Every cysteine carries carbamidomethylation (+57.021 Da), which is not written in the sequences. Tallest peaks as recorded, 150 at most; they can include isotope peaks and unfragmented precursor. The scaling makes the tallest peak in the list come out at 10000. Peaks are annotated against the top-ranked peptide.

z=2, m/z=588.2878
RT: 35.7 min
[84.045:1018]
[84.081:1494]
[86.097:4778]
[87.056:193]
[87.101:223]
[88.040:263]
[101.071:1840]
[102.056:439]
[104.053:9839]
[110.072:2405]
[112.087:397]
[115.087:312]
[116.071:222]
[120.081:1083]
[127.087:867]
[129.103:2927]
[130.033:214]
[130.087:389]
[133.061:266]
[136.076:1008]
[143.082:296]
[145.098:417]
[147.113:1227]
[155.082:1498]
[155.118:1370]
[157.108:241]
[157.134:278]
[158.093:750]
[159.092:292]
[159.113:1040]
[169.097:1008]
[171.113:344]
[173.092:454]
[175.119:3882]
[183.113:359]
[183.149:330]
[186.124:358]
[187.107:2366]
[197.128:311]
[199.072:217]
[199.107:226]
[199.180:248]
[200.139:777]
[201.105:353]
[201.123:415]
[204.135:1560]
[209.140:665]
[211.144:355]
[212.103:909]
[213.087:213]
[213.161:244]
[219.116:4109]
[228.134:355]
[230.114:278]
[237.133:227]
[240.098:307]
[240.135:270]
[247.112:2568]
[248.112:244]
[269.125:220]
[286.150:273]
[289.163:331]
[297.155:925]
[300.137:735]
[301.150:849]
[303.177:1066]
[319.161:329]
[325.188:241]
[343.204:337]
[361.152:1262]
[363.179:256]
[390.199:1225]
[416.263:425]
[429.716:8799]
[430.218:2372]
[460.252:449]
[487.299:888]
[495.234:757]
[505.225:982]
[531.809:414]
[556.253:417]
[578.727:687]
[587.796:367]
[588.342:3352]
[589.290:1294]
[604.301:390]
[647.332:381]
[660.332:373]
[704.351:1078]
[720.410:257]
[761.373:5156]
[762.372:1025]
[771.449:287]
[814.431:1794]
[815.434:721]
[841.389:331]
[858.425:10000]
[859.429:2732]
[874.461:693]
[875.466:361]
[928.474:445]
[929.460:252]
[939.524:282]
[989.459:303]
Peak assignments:
- 86.097: immonium L/I
- 87.101: immonium L/I M+1
- 104.053: immonium M
- 112.087: immonium R-NH3
- 127.087: int PG-CO
- 155.082: int PG
- 157.108: y(1)-H2O
- 158.093: y(1)-NH3
- 159.113: a(2)
- 169.097: b(2)-H2O
- 171.113: int IG
- 175.119: y(1)
- 187.107: b(2)
- 212.103: int PGG
- 286.150: y(3)-NH3
- 300.137: b(3)-H2O
- 303.177: y(3)
- 416.263: y(4)
- 429.716: y(9)++
- 430.218: y(9)++ M+1
- 487.299: y(5)
- 495.234: y(10)++
- 556.253: int PGGCAI
- 647.332: y(6)
- 704.351: y(7)
- 761.373: y(8)
- 762.372: y(8) M+1
- 858.425: y(9)
- 859.429: y(9) M+1
- 989.459: y(10)
Putative peptide: VSMPGGCAIGAR (0.99)
Chemical formula: C47H82N16O15S2 | Precursor error: +2.0 ppm | Bond coverage: 9 of 11 | Species: Myxococcus xanthus | Neutral mass: 1174.561 Da | Order taken from the database: V1-S2, G10-A11

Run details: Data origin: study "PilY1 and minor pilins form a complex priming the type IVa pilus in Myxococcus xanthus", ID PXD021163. Sampled organism(s): Myxococcus xanthus DK 1622. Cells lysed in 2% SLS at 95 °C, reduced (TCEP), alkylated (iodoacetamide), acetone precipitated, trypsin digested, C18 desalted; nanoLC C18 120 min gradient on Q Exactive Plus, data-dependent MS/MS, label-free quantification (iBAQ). Experimental condition: strain: DK1622 derivative. Protein digestion was performed with trypsin.